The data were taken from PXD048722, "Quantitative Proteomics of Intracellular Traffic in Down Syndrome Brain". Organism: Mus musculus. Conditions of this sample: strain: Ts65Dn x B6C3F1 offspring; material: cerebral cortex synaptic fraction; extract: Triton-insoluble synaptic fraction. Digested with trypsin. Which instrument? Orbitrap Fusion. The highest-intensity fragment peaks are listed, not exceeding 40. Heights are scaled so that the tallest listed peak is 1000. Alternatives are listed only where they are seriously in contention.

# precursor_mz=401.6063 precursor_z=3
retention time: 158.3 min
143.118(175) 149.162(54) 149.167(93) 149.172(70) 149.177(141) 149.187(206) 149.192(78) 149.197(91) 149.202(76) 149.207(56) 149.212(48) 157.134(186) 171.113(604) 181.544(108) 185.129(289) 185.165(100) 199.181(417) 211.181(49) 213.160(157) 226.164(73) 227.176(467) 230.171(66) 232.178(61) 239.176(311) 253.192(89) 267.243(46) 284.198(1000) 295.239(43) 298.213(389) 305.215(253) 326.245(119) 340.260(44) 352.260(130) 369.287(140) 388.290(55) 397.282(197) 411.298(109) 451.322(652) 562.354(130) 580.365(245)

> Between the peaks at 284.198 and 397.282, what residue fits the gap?
With a residue mass of 113.084, leucine or isoleucine (L/I) matches the gap of 113.084.

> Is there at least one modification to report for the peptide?
Yes. To report: a TMTpro tag on K8.

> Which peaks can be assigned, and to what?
{"143.12": "a_2", "157.13": "int. AL-CO", "171.11": "b_2", "185.13": "int. AL", "199.18": "int. LL-CO", "226.16": "y_1 2+", "227.18": "int. LL", "284.20": "b_3", "298.21": "int. ALL", "305.22": "intact tag", "340.26": "int. LLL", "369.29": "a_4", "397.28": "b_4", "411.30": "int. ALLL", "451.32": "y_1", "562.35": "y_2-H2O", "580.37": "y_2"}

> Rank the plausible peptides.
1. VALLLLEK[TMTpro] [98%]

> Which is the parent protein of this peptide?
Mitochondrial inner membrane m-AAA protease component AFG3L2 (Afg3l2, Q8JZQ2), residues 725 to 732 (shared; other genes: 1).